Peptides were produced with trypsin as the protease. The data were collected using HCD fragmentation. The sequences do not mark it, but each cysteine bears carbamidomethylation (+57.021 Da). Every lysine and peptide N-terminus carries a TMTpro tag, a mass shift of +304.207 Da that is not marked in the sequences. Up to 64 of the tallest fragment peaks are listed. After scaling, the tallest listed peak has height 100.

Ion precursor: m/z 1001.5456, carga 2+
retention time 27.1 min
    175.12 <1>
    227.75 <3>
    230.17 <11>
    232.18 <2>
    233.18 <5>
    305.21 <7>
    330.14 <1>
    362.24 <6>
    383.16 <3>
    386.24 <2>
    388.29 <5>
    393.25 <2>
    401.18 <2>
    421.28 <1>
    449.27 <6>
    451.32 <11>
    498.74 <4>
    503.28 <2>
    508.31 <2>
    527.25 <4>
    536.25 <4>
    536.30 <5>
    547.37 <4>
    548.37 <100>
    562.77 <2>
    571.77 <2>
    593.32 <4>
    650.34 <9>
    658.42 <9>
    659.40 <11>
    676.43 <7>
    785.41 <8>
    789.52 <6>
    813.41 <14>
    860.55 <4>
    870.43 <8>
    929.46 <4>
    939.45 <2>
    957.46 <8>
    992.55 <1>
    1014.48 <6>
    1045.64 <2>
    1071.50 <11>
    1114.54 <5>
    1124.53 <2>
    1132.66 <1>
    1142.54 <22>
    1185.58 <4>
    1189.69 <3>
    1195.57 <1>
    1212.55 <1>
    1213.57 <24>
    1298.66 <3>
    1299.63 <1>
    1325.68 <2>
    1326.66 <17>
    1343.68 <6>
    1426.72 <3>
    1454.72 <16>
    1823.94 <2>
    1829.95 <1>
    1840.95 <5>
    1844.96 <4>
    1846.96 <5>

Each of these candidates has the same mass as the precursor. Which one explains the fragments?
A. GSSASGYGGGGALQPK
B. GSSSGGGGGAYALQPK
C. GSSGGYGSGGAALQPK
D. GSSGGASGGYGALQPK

Select C (GSSGGYGSGGAALQPK).

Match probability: 0.99
Peak annotations: y2 (548.37); b12 (1213.57); b11 (1142.54); b13 (1326.66); b14 (1454.72); b6 (813.41); y3-NH3 (659.40); y1 (451.32); b10 (1071.50); b5 (650.34); y3-H2O (658.42); a6 (785.41); b8 (957.46); b7 (870.43); intact tag (305.21); y3 (676.43); b9 (1014.48); y4 (789.52); b1 (362.24); b2 (449.27); b3 (536.30); a11 (1114.54); y5 (860.55); b4 (593.32); a12 (1185.58); a8 (929.46); y10 (1189.69); a14 (1426.72); a3 (508.31); b8-H2O (939.45); y8 (1045.64); b11-H2O (1124.53); parent-H2O^2+ (992.55); a2 (421.28); b12-H2O (1195.57); y9 (1132.66)